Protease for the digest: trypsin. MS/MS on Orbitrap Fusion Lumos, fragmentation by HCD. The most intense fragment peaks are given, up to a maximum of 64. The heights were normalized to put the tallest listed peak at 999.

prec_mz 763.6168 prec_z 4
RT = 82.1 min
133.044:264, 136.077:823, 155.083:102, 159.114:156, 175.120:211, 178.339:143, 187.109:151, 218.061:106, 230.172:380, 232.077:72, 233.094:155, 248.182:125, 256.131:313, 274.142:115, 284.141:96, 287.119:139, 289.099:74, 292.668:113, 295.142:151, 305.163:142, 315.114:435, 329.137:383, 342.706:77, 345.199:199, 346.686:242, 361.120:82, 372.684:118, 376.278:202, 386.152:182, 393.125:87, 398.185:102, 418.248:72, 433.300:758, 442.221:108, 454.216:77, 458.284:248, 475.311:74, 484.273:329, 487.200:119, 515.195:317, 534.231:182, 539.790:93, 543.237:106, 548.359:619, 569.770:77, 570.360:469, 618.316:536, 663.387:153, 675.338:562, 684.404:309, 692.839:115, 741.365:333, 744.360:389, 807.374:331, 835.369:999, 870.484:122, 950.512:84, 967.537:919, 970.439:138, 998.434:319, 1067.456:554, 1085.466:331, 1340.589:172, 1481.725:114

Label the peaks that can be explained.
| m/z | ion |
|---|---|
| 133.04 | immonium C(cam) |
| 136.08 | immonium Y |
| 155.08 | internal-PG |
| 159.11 | internal-SV-CO |
| 187.11 | internal-SV |
| 218.06 | internal-C(cam)G |
| 230.17 | tag ion |
| 232.08 | internal-C(cam)A |
| 256.13 | internal-SVS-H2O |
| 274.14 | internal-SVS |
| 284.14 | internal-PW |
| 289.10 | internal-GC(cam)A |
| 315.11 | internal-PGC(cam) |
| 342.71 | y4^2+ |
| 345.20 | b1 |
| 361.12 | internal-C(cam)AE |
| 376.28 | y1 |
| 386.15 | internal-PGC(cam)A |
| 398.19 | internal-PWN |
| 433.30 | y2 |
| 458.28 | b2 |
| 484.27 | y6^2+ |
| 515.20 | internal-PGC(cam)AE |
| 539.79 | y7-H2O^2+ |
| 570.36 | y3 |
| 618.32 | b3 |
| 675.34 | b4 |
| 684.40 | y4 |
| 692.84 | y10^2+ |
| 741.37 | y11^2+ |
| 807.37 | a5 |
| 835.37 | b5 |
| 870.48 | y5 |
| 950.51 | y6-NH3 |
| 967.54 | y6 |
| 970.44 | a6 |
| 998.43 | b6 |
| 1067.46 | b7-H2O |
| 1085.47 | b7 |
| 1340.59 | b10-H2O |
| 1481.73 | y11 |

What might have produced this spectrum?
1) (tmt)-DLC(cam)GC(cam)YSVSSVLPGC(cam)AEPWNHGK(tmt)	confident, 99%

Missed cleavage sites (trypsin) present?
There are none.